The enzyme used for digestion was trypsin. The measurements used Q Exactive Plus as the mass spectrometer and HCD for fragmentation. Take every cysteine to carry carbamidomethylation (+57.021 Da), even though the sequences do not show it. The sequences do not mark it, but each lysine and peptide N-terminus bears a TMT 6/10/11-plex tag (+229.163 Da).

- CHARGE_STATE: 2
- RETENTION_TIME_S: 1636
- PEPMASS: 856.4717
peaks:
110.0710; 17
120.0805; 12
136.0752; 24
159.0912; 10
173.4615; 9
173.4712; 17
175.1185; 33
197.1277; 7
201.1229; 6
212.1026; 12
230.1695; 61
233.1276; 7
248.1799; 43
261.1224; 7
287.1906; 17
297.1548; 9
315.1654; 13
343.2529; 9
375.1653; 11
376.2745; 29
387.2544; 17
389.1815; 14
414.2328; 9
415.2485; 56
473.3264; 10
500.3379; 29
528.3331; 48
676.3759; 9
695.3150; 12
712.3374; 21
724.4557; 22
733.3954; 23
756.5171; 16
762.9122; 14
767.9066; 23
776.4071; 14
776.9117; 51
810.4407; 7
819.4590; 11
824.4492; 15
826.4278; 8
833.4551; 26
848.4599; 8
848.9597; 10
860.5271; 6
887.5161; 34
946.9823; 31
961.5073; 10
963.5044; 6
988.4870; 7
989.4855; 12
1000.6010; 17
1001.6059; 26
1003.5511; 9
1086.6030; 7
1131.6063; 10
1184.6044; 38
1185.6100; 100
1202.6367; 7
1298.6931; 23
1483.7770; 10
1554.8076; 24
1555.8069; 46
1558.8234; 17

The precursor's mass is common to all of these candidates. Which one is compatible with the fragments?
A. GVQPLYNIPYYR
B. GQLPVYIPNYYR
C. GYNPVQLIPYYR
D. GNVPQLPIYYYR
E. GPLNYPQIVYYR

(B)
The number of matched b and y ions is 5 for A, 10 for B, 2 for C, 2 for D and 2 for E.

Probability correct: 99%
Assignments: 136.0752 (Imm-Y); 175.1185 (y1); 230.1695 (intact tag); 287.1906 (b1); 375.1653 (internal PNY); 387.2544 (a2); 415.2485 (b2); 500.3379 (a3); 528.3331 (b3); 695.3150 (y5-NH3); 712.3374 (y5); 724.4557 (b5); 887.5161 (b6); 988.4870 (y7); 1000.6010 (b7); 1184.6044 (y9)